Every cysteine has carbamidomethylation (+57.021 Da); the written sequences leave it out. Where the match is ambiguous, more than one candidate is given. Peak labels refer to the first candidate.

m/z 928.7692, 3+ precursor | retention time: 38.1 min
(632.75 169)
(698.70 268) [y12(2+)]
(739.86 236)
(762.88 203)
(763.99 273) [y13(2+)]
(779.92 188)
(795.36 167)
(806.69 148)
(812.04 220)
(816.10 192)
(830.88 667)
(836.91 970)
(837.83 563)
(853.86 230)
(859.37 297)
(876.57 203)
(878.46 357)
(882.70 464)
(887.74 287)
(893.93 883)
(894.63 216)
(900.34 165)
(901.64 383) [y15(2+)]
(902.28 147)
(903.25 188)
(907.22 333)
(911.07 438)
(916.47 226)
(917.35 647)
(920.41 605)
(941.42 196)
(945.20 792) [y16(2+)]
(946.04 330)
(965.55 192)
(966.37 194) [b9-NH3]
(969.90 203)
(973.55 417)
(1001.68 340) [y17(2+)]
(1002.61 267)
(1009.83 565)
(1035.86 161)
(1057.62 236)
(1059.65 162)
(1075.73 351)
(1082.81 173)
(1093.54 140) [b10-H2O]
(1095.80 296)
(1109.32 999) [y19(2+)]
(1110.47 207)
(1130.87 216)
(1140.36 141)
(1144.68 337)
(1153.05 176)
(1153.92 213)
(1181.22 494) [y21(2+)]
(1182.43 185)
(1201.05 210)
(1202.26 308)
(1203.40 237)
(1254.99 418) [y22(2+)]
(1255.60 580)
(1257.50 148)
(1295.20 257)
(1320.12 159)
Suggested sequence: EFFGSSQLSQFMDQNNPLSELTHK - 90%
Mods: none
Formula: C122H182N32O41S
Monoisotopic mass: 2783.2861 Da
Precursor error: -0.1 ppm
Matched intensity: 21%
Cleavages seen: 8 of 23
Observed mass: 2783.286 Da
Order not fixed by the main ion series: E1-F2, G4-S5, S6-Q7, Q10-F11, D13-K24

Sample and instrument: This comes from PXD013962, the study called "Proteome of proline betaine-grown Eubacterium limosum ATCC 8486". Species: Eubacterium limosum. The study asks which enzymes let the human gut acetogen Eubacterium limosum demethylate proline betaine to N-methyl proline. Cells grown on defined medium with proline betaine were profiled by proteomics, and the proteomes were compared with lactate-grown cells to find the proline betaine:tetrahydrofolate methyltransferase system. Sample details: strain: ATCC 8486; material: cells; medium: defined medium with 50 mM proline betaine; treatment: growth substrate proline betaine. The enzyme used for digestion was trypsin. MS/MS acquired on Orbitrap Fusion. Fragment m/z values are accurate only to about 0.5.